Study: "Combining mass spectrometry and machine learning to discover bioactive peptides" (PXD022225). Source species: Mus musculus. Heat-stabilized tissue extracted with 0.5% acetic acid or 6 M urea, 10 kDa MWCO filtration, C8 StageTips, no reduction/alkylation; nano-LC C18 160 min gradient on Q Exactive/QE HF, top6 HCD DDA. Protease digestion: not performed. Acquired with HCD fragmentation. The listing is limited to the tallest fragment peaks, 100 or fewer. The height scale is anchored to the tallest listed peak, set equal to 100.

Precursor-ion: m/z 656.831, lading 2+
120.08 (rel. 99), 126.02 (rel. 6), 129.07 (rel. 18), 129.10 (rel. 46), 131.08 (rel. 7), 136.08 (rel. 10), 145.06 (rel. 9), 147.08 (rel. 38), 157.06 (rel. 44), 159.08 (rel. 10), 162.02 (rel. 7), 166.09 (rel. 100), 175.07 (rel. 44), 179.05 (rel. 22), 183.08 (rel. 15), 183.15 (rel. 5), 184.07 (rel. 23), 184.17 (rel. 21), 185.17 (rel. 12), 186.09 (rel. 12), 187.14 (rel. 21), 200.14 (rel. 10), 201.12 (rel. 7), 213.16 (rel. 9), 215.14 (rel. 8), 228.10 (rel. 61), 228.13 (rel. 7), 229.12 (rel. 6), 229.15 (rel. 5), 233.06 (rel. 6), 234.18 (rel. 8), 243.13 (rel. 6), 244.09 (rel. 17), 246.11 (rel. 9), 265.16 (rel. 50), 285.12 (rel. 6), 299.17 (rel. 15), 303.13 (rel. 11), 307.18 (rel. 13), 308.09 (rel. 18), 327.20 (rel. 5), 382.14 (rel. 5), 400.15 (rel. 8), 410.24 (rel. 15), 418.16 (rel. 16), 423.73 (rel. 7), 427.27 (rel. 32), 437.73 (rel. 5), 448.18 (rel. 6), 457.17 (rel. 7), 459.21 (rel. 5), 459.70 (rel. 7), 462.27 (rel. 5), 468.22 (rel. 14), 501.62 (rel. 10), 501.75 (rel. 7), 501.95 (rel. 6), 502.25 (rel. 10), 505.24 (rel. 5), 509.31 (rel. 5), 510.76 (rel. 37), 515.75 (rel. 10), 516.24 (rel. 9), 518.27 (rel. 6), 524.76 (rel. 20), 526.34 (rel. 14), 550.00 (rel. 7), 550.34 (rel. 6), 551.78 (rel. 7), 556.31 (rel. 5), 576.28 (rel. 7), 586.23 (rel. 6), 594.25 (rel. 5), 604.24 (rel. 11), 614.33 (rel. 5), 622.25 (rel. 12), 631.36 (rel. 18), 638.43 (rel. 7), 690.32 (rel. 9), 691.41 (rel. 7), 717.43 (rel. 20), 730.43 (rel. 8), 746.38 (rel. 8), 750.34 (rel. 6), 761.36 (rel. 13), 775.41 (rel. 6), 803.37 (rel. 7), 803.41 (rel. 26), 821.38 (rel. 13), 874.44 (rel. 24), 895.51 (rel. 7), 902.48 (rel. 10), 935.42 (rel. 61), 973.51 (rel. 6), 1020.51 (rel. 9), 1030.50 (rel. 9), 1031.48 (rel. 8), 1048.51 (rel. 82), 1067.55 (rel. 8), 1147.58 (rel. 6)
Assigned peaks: [(166.09, "y1"), (265.16, "y2"), (691.41, "y6"), (895.51, "y8"), (1067.55, "y10"), (175.07, "b2"), (246.11, "b3"), (303.13, "b4"), (418.16, "b5"), (622.25, "b7"), (750.34, "b8"), (821.38, "b9"), (935.42, "b10"), (468.22, "b10^2"), (1048.51, "b11"), (524.76, "b11^2"), (1147.58, "b12"), (157.06, "b2-H2O"), (228.10, "b3-H2O"), (285.12, "b4-H2O"), (400.15, "b5-H2O"), (457.17, "b6-H2O"), (604.24, "b7-H2O"), (803.37, "b9-H2O"), (459.21, "b10-H2O^2"), (459.70, "b10-NH3^2"), (1030.50, "b11-H2O"), (1031.48, "b11-NH3"), (515.75, "b11-H2O^2"), (516.24, "b11-NH3^2"), (147.08, "a2"), (594.25, "a7"), (1020.51, "a11"), (129.07, "int. AG"), (131.08, "int. SA-CO"), (159.08, "int. SA"), (185.17, "int. LV-CO"), (186.09, "int. AN"), (200.14, "int. KA"), (213.16, "int. LV"), (228.13, "int. NL"), (244.09, "int. AGD"), (299.17, "int. ANL"), (327.20, "int. NLV"), (427.27, "int. KANL"), (120.08, "imm. F")]
Match: SSAGDGFKANLVF (confident)
Calculated mass: 1311.6459 Da
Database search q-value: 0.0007
Species: Mus musculus
Order not shown by the fragments: G6-F7